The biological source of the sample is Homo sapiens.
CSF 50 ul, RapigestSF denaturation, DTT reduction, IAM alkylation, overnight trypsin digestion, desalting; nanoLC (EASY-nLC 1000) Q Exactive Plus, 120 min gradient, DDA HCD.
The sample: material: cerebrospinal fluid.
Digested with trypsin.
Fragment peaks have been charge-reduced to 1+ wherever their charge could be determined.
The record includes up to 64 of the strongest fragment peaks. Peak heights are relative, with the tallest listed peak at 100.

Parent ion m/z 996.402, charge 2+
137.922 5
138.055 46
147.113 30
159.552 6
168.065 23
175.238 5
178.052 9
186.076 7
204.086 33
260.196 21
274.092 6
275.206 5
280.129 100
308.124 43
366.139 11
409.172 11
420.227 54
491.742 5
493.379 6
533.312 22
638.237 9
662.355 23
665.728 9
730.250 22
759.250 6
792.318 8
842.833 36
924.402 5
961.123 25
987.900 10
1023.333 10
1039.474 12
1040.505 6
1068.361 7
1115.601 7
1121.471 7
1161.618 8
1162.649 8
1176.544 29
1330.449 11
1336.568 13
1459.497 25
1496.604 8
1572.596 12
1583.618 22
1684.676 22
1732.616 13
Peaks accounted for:
147.113  y1 +K
260.196  y2 +L
420.227  y3 +C[Carbamidomethyl]
533.312  y4 +L
662.355  y5 +E
1039.474  y8 +DFD
1176.544  y9 +H
1336.568  y10 +C[Carbamidomethyl]
1496.604  y11 +C[Carbamidomethyl]
1583.618  y12 +S
792.318  y12 2+
1684.676  y13 +T
842.833  y13 2+
308.124  b2 +[Carbamidomethyl]-SY
409.172  b3 +T
1068.361  b8
1330.449  b10 +FD
665.728  b10 2+
1459.497  b11 +E
730.250  b11 2+
1572.596  b12 +L
1732.616  b13 +C[Carbamidomethyl]
280.129  a2
987.900  precursor-NH3 2+
Likeliest peptide: [Carbamidomethyl]-SYTSC[Carbamidomethyl]C[Carbamidomethyl]HDFDELC[Carbamidomethyl]LK
Certainty: 35%
Measured neutral mass: 1990.789 Da